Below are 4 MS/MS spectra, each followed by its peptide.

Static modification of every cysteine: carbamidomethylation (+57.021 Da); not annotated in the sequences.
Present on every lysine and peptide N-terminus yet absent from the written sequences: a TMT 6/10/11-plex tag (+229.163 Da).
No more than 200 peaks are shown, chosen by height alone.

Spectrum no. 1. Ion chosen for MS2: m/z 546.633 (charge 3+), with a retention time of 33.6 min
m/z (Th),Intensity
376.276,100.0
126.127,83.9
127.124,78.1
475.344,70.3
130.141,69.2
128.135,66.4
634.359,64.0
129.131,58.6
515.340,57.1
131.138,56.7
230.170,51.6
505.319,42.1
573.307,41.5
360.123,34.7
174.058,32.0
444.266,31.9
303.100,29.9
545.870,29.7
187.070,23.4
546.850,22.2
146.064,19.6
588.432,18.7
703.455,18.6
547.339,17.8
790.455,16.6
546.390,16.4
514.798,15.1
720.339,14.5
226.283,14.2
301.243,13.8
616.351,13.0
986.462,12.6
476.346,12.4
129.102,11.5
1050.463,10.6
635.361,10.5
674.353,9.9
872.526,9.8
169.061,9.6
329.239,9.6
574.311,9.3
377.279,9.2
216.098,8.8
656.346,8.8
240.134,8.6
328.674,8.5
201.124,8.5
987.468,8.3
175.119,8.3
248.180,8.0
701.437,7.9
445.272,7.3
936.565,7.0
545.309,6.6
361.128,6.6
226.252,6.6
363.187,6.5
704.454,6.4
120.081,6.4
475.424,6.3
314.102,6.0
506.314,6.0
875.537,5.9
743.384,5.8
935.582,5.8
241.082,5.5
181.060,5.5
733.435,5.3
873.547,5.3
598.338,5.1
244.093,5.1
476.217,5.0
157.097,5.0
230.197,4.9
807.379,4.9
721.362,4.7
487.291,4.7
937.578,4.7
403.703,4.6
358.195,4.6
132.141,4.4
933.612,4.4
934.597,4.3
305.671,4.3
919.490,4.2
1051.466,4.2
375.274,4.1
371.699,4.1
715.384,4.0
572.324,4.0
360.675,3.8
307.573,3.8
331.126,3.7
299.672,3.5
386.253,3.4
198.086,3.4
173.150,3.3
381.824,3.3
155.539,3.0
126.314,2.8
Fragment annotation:
y1 376.28
reporter ion 126.13
reporter ion 127.12
y2 475.34
reporter ion 130.14
reporter ion 128.14
reporter ion 129.13
reporter ion 131.14
cleaved tag 230.17
b3 573.31
b2 444.27
y3 588.43
y4 703.46
b4 720.34
a1 301.24
b7-CH4SO 986.46
y2 iso1 476.35
b7 1050.46
b1 329.24
b3 iso1 574.31
y1 iso1 377.28
b4-CH4SO 656.35
b7-CH4SO iso1 987.47
b2 iso1 445.27
y4 iso1 704.45
b5 807.38
reporter ion iso1 132.14
b7 iso1 1051.47
int(SQD) 331.13
Plausible peptides:
  VDEM[Oxidation]SQDIVK, probability 99%

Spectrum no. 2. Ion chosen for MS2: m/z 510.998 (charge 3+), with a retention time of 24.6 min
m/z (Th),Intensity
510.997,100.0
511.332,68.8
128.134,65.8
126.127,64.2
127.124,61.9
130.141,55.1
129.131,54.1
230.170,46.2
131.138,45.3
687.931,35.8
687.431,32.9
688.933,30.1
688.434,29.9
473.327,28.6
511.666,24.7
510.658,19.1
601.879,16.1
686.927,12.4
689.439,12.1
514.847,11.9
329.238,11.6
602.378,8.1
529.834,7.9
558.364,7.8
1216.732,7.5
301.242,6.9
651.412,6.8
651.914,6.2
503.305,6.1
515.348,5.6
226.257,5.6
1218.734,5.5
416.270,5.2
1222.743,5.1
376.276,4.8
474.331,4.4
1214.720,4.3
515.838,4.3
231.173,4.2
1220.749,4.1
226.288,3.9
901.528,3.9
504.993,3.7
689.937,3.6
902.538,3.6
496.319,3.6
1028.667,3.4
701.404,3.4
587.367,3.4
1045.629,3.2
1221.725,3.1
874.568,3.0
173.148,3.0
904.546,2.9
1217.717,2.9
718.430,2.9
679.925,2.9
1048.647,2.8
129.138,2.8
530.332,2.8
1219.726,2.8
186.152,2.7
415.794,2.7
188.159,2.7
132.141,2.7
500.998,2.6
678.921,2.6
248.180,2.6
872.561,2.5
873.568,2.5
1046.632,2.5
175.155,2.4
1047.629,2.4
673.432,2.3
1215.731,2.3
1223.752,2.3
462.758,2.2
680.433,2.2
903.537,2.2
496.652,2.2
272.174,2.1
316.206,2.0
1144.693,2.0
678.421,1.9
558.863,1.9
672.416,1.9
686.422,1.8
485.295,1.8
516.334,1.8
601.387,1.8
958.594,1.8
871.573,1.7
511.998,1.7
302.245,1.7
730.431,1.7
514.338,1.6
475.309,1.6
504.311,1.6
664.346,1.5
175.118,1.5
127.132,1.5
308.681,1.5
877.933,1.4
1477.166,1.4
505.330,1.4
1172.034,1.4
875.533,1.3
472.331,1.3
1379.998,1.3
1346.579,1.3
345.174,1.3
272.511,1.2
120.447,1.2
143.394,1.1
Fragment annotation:
precursor^3+ 511.00
precursor^3+ iso1 511.33
reporter ion 128.13
reporter ion 126.13
reporter ion 127.12
reporter ion 130.14
reporter ion 129.13
cleaved tag 230.17
reporter ion 131.14
y2 473.33
precursor^3+ iso2 511.67
y7^2+ 601.88
y5^2+ 514.85
b1 329.24
y7^2+ iso1 602.38
b6^2+ 529.83
y6^2+ 558.36
a1 301.24
b3 503.31
y5^2+ iso1 515.35
b2 416.27
y1 376.28
y2 iso1 474.33
cleaved tag iso1 231.17
precursor-H2O^3+ 504.99
b5 701.40
reporter ion 129.14
b6^2+ iso1 530.33
y3^2+ 415.79
reporter ion iso1 132.14
y6^2+ iso1 558.86
b3-H2O 485.30
precursor^3+ iso3 512.00
a1 iso1 302.25
a3 475.31
b3 iso1 504.31
reporter ion 127.13
precursor-H2O^3+ iso1 505.33
Plausible peptides:
  VSSPTKPK, probability 99%

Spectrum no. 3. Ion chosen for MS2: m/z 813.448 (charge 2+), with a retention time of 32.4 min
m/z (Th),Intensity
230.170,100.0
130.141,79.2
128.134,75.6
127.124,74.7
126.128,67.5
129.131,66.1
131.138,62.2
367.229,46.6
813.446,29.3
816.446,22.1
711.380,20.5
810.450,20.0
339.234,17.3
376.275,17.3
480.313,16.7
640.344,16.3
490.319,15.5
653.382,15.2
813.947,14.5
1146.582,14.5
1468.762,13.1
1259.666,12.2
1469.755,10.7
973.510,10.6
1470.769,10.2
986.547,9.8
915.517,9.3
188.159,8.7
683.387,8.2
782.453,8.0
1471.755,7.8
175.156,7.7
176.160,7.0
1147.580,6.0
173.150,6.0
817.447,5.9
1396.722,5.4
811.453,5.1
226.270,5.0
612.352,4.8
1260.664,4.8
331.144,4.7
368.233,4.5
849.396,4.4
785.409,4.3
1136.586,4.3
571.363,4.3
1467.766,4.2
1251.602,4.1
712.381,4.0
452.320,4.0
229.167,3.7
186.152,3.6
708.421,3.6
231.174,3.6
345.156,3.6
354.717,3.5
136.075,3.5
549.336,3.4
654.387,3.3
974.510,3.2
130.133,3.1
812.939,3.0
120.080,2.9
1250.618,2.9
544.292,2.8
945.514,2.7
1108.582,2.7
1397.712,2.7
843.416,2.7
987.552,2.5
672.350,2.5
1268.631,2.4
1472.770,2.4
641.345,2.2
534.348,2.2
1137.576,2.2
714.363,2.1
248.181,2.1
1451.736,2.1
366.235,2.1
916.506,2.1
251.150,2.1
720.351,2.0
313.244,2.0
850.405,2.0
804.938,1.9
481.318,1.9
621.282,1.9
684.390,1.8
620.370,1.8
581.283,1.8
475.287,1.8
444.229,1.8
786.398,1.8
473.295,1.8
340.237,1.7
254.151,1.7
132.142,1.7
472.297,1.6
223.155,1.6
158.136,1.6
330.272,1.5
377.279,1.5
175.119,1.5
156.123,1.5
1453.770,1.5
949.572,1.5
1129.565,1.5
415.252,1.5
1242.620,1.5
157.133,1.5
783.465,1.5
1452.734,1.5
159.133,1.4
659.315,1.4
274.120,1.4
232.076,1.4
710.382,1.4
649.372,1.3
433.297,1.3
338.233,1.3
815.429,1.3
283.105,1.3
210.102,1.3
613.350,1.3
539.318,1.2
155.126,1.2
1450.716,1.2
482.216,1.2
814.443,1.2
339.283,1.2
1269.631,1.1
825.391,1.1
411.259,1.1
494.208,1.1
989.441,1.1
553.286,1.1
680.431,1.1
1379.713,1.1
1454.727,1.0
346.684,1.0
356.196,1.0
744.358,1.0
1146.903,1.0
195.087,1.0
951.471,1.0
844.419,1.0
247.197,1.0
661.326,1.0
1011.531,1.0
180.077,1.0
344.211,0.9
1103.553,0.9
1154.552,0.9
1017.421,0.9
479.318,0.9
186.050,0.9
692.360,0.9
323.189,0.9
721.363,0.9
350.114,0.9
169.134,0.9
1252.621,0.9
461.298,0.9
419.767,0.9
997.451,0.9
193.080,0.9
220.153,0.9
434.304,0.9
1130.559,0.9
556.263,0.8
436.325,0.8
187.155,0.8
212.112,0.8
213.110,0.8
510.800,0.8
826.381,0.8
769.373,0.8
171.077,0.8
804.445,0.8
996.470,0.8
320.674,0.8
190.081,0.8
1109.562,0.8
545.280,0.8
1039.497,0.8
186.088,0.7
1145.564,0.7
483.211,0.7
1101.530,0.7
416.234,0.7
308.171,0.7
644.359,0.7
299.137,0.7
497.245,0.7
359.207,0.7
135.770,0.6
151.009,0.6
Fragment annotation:
cleaved tag 230.17
reporter ion 130.14
reporter ion 128.13
reporter ion 127.12
reporter ion 126.13
reporter ion 129.13
reporter ion 131.14
b1 367.23
precursor^2+ 813.45
y4 816.45
b4 711.38
b5 810.45
a1 339.23
y1 376.28
b2 480.31
b3 640.34
y2 490.32
y3 653.38
precursor^2+ iso1 813.95
y7 1146.58
y8 1259.67
b6 973.51
y6 986.55
y5 915.52
a4 683.39
a5 782.45
y7 iso1 1147.58
y4 iso1 817.45
b5 iso1 811.45
a3 612.35
y8 iso1 1260.66
int(CAV) 331.14
b1 iso1 368.23
b7 1136.59
b4 iso1 712.38
a2 452.32
cleaved tag iso1 231.17
int(LCA) 345.16
imm Y 136.08
y3 iso1 654.39
b6 iso1 974.51
reporter ion 130.13
b8 1250.62
a6 945.51
a7 1108.58
y6 iso1 987.55
b3 iso1 641.35
precursor-NH3^2+ 804.94
b2 iso1 481.32
a4 iso1 684.39
int(LCAV) 444.23
y2-NH3 473.30
a1 iso1 340.24
reporter ion iso1 132.14
y1 iso1 377.28
y7-NH3 1129.57
int(LC) 274.12
int(CA) 232.08
a3 iso1 613.35
precursor^2+ iso2 814.44
int(CAVY) 494.21
b4^2+ 356.20
y7-NH3 iso1 1130.56
precursor-H2O^2+ 804.45
Plausible peptides:
  HLCAVYYNK, probability 99%

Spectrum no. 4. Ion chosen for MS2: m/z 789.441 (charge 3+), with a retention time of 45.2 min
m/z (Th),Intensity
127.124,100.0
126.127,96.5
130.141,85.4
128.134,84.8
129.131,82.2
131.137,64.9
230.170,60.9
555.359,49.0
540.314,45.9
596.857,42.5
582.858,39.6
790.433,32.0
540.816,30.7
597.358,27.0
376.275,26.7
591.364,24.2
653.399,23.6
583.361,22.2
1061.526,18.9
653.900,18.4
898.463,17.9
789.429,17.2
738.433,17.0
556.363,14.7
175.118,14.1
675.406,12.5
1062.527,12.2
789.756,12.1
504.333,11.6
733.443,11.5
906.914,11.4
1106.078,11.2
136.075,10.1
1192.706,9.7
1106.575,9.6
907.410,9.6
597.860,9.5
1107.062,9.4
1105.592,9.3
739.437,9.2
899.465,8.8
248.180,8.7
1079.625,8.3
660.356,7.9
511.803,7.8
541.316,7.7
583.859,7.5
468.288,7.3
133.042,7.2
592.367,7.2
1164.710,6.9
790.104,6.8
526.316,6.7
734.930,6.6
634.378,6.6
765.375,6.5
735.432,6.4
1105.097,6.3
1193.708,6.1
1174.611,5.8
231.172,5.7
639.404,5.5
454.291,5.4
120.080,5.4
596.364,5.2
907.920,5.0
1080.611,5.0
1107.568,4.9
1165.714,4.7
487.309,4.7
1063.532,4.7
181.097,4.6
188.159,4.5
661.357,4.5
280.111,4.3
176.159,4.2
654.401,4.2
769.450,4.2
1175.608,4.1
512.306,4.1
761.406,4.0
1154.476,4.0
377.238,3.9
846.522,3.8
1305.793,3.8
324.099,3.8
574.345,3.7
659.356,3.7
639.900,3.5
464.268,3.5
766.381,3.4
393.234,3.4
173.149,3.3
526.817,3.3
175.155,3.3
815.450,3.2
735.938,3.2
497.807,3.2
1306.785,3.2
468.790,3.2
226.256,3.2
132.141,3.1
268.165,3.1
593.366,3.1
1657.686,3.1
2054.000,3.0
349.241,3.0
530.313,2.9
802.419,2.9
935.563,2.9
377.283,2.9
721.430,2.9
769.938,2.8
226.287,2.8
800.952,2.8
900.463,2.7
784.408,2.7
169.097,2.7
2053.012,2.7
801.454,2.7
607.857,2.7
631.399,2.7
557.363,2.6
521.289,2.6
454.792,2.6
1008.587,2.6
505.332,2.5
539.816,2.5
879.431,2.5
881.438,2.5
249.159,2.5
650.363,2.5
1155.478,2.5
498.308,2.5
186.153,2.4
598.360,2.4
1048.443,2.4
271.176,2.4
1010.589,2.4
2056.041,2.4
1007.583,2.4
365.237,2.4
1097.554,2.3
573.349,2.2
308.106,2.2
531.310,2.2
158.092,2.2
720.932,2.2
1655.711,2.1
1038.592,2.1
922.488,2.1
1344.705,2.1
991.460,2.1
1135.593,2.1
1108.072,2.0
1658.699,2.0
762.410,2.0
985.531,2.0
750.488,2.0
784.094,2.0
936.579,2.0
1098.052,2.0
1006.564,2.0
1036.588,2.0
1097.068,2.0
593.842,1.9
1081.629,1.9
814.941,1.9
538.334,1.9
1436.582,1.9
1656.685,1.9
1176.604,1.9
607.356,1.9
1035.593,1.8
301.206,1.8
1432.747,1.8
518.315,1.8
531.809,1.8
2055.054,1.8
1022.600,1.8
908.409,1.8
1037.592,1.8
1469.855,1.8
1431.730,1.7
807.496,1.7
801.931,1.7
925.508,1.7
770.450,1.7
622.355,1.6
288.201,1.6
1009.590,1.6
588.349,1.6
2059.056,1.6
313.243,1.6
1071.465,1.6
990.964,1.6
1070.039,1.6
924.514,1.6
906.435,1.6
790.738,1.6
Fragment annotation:
reporter ion 127.12
reporter ion 126.13
reporter ion 130.14
reporter ion 128.13
reporter ion 129.13
reporter ion 131.14
cleaved tag 230.17
b6^2+ 540.31
b7^2+ 596.86
b6^2+ iso1 540.82
b7^2+ iso1 597.36
y1 376.28
y3 591.36
b8^2+ 653.40
y6 1061.53
b8^2+ iso1 653.90
y5 898.46
y4 738.43
y6 iso1 1062.53
y2 504.33
imm Y 136.08
b7 1192.71
b7^2+ iso2 597.86
y4 iso1 739.44
y5 iso1 899.47
b6 1079.63
b5^2+ 511.80
b6^2+ iso2 541.32
b4^2+ 468.29
imm C(cam) 133.04
y3 iso1 592.37
a7 1164.71
b9^2+ 734.93
b9^2+ iso1 735.43
b7 iso1 1193.71
y7 1174.61
cleaved tag iso1 231.17
imm F 120.08
a7 iso1 1165.71
y2-NH3 487.31
y6 iso2 1063.53
int(CF-CO) 280.11
b8^2+ iso2 654.40
y7 iso1 1175.61
b5^2+ iso1 512.31
b8 1305.79
int(YC) 324.10
b1 393.23
b10^2+ iso1 815.45
b9^2+ iso2 735.94
b8 iso1 1306.79
b4^2+ iso1 468.79
reporter ion iso1 132.14
y3 iso2 593.37
b4 935.56
y5 iso2 900.46
y2 iso1 505.33
y5-NH3 881.44
b7^2+ iso3 598.36
a1 365.24
y3-H2O 573.35
int(CF) 308.11
y9 1344.71
b2 750.49
b10^2+ 814.94
y7 iso2 1176.60
b5 1022.60
b7-NH3^2+ 588.35
Plausible peptides:
  YKGQSGIIYCFSQK, probability 99%

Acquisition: The analysed material came from Homo sapiens. Sample conditions: strain: SaOS-2; material: osteosarcoma cells; tmt mix: MST4 overexpression and empty vector control, three replicates each. The peptides come from proteins digested with trypsin. Acquisition: HCD on Orbitrap Fusion.